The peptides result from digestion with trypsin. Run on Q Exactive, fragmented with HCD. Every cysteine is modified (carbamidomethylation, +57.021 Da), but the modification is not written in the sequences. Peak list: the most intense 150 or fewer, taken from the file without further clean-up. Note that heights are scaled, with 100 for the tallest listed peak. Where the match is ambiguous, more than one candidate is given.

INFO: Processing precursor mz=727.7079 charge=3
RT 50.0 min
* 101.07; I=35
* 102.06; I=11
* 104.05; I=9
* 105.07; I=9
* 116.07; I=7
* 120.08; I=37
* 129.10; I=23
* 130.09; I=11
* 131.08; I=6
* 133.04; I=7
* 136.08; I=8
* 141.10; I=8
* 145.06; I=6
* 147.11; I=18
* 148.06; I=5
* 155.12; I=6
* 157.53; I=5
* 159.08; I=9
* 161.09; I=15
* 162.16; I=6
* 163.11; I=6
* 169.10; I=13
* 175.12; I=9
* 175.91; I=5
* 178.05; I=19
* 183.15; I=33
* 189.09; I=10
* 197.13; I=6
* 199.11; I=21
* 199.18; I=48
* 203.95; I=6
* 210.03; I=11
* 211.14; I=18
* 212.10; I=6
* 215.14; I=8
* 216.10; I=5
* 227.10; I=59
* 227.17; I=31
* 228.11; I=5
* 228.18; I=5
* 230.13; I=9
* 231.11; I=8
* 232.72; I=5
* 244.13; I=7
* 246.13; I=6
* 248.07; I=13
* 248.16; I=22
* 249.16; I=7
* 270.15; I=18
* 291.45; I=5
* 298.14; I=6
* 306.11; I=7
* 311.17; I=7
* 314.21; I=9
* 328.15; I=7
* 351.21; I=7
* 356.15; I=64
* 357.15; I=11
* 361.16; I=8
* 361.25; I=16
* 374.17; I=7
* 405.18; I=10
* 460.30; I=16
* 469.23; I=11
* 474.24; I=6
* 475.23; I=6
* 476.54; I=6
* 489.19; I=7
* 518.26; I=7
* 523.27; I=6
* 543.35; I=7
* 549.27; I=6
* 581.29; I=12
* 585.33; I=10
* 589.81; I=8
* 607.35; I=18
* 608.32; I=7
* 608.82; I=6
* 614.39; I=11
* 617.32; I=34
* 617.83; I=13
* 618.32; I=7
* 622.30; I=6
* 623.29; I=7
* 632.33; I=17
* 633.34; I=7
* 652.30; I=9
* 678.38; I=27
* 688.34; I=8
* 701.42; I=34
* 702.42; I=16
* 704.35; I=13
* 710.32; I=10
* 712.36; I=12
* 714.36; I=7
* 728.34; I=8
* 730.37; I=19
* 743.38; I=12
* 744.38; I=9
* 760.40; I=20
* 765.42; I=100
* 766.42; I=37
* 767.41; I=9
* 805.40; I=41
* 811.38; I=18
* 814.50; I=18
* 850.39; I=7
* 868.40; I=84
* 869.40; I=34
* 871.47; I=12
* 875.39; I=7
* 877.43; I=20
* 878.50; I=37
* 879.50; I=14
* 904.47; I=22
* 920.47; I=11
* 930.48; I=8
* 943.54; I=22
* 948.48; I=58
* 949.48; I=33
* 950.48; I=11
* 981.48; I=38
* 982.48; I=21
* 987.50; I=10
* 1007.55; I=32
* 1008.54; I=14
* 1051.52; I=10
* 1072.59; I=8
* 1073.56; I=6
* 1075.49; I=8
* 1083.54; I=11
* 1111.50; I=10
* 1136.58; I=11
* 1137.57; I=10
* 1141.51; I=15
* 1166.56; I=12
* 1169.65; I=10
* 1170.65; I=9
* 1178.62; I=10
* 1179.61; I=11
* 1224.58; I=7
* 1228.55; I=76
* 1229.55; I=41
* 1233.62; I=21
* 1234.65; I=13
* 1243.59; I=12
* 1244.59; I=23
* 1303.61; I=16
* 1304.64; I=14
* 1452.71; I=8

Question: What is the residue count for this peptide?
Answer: Number of residues: 20.

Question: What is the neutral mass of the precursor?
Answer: With 1.00728 as the proton mass, (m/z − 1.00728) × 3 = 2180.102 Da.

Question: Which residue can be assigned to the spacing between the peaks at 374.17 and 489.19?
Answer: Peak-to-peak difference 115.02; matches aspartate (D), residue mass 115.03.

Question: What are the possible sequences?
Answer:
#1 TSQGDKIFAPEEISAM(ox)VLTK 99%

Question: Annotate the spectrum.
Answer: 101.07: imm Q, 102.06: imm E, 104.05: imm M, 116.07: y2-NH3 2+, 120.08: imm F, 129.10: y1-H2O, 130.09: y1-NH3, 147.11: y1, 161.09: a2, 189.09: b2, 248.16: y2, 249.16: y2 isotope, 306.11: int SAM(ox), 314.21: int VLT, 356.15: int PEE, 357.15: int PEE isotope, 361.25: y3, 374.17: b4, 405.18: int SAM(ox)V, 460.30: y4, 469.23: int PEEI, 489.19: b5, 523.27: b10 2+, 543.35: y5-CH4SO, 607.35: y5, 608.32: y11-H2O 2+, 614.39: y6-CH4SO, 617.32: y11 2+, 617.83: y11 2+ isotope, 652.30: b12 2+, 678.38: y6, 712.36: b7-H2O, 730.37: b7, 743.38: b14-H2O 2+, 765.42: y7, 766.42: y7 isotope, 814.50: y8-CH4SO, 877.43: b8, 878.50: y8, 879.50: y8 isotope, 904.47: y16 2+, 930.48: b9-H2O, 943.54: y9-CH4SO, 948.48: b9, 949.48: b9 isotope, 950.48: b9 2nd isotope, 1007.55: y9, 1072.59: y10-CH4SO, 1136.58: y10, 1233.62: y11, 1303.61: b12

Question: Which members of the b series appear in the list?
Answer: b2, b4, b5, b7, b8, b9, b10 and b12.

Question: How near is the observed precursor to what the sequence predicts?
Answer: The error is -0.7 ppm relative to the theoretical m/z of 727.7084.

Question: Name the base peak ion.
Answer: At m/z 765.42 the ion is y7, which denotes the last 7 residues (SAMVLTK), charge 1+.